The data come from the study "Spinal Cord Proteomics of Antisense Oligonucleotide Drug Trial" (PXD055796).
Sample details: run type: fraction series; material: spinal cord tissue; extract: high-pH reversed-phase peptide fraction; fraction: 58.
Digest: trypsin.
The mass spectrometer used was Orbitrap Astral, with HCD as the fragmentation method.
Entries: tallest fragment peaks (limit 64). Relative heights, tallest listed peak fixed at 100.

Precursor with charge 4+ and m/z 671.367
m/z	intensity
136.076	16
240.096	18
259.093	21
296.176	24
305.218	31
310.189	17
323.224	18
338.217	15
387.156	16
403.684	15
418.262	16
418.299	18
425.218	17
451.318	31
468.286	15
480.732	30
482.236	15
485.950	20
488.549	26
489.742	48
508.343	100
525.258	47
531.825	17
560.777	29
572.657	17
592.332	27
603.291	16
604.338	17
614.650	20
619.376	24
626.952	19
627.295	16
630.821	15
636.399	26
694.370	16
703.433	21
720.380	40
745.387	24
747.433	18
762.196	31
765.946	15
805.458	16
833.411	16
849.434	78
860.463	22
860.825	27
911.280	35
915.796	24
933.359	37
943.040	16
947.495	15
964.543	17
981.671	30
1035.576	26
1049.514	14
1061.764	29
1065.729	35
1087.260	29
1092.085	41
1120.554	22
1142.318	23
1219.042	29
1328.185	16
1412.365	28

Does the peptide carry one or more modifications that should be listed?
Yes: a TMTpro tag on the N-terminus and a TMTpro tag on K20.

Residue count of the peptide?
Residue count: 20.

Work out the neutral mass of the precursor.
By the relation M = (m/z − 1.00728) × 4, M is 2681.439 Da.

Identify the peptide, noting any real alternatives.
(+304.21)-EGTQEEAASTLLLAEAQQGK(+304.21)
How sure: 99%

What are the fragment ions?
y2 (508.343), b5 (849.434), b4 (720.380), y1 (451.318), b3 (592.332), y7 (1035.576), y3 (636.399), y3-NH3 (619.376), b8 (1120.554), y4-NH3 (747.433), y6 (964.543), y3-NH3^2 (310.189), y6-NH3 (947.495), b7 (1049.514)

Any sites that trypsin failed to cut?
None were missed.

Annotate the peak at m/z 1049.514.
m/z 1049.514 is identified as b7, representing the first 7 residues (EGTQEEA), charge 1+.